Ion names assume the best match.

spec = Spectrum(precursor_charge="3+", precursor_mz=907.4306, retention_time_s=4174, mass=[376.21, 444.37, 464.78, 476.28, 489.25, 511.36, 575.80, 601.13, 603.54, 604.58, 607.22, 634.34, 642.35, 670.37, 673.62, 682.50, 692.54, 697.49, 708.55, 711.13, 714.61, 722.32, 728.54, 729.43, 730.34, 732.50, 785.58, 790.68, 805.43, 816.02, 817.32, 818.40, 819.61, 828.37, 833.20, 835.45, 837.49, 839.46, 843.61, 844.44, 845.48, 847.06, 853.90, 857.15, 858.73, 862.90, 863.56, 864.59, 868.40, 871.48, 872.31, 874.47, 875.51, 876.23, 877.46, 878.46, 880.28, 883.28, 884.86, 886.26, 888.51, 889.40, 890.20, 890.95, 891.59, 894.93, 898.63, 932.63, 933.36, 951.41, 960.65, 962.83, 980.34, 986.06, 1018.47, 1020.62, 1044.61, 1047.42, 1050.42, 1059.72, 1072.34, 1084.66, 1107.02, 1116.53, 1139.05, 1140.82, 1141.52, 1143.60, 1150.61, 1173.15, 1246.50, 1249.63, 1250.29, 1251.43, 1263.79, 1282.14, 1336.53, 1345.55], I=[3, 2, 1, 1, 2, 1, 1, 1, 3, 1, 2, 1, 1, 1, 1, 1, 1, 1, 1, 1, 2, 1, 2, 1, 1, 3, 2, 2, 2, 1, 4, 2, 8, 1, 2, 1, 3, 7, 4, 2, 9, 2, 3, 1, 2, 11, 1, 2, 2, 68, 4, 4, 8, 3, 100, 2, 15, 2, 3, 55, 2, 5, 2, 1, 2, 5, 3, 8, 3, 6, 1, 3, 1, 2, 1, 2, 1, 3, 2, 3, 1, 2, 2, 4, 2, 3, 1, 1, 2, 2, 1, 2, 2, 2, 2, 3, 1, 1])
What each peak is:
y1: 376.21
y3: 603.54
y4: 732.50
y5: 819.61
y6: 932.63
y9: 1263.79
b11 2+: 837.49
b12 2+: 894.93
b13 2+: 951.41
b15 2+: 1059.72
b16 2+: 1116.53
b17 2+: 1173.15
b5-H2O: 874.47
b5-NH3: 875.51
b12-H2O 2+: 886.26
y3 iso1: 604.58
Putative peptide: (tmt)-VDREYEEC(cam)M(ox)SEDLSENIK(tmt), 99%
Mass error: -0.8 ppm | Explained intensity: 26% | Protein: Kinetochore protein NDC80 homolog (NDC80, O14777) | Position in protein: 607-624

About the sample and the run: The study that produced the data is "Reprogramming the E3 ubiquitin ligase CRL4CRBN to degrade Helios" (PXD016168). This one is from Homo sapiens. Recorded for this sample: run type: fraction series; strain: Jurkat; material: cells; health: T-cell acute lymphoblastic leukemia cell line; time: 4 hours; tmt channels: vehicle (DMSO) x3, ALV1 1 µM, ALV2 1 µM; fraction: 14. Digested with trypsin. The peptide ions were fragmented by CID; the mass spectrometer was Orbitrap Fusion Lumos. Fragment m/z values are accurate only to about 0.5.